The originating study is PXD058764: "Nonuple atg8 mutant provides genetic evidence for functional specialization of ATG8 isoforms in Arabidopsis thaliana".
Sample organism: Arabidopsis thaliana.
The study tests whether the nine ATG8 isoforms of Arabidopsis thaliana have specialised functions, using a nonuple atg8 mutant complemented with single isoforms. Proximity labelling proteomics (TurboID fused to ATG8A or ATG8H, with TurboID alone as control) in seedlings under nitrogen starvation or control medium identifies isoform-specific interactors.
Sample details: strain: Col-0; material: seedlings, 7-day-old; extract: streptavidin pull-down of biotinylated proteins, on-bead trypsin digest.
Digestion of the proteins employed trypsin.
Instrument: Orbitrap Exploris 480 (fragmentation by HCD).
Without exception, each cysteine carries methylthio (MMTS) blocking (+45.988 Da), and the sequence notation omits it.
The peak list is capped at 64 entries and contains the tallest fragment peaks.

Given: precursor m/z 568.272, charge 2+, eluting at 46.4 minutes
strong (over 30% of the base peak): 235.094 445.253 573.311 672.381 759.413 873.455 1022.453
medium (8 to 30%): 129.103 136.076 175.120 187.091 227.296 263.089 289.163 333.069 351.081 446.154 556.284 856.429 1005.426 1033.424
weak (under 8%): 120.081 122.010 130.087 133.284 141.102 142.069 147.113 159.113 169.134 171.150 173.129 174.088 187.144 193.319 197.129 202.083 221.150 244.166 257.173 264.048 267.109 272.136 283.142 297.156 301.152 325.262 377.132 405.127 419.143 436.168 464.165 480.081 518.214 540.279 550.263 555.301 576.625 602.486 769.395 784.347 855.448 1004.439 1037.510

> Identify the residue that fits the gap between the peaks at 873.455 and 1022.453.
The gap comes to 148.998. The residue that fits is cysteine (C) with methylthio (MMTS) blocking, residue mass 148.997.

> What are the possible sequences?
ICNSVQGVNR
ID confidence: 0.99
Lower-ranked matches: none in contention

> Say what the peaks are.
174.09: internal NS-CO, 175.12: y1, 202.08: internal NS, 235.09: a2, 263.09: b2, 264.05: internal CN, 272.14: y2-NH3, 283.14: internal NSV-H2O, 289.16: y2, 301.15: internal NSV, 333.07: internal CNS-H2O, 351.08: internal CNS, 377.13: b3, 436.17: a4, 445.25: y4, 446.15: b4-H2O, 464.17: b4, 556.28: y5-NH3, 573.31: y5, 672.38: y6, 759.41: y7, 855.45: y8-H2O, 856.43: y8-NH3, 873.46: y8, 1004.44: y9-H2O, 1005.43: y9-NH3, 1022.45: y9

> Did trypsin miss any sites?
Count: 0.

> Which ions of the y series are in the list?
y1, y2, y4, y5, y6, y7, y8 and y9.

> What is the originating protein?
GMP synthase [glutamine-hydrolyzing] (At1g63660, Q9CAD1), residues 509 to 518 (other genes whose proteins hold it: 3).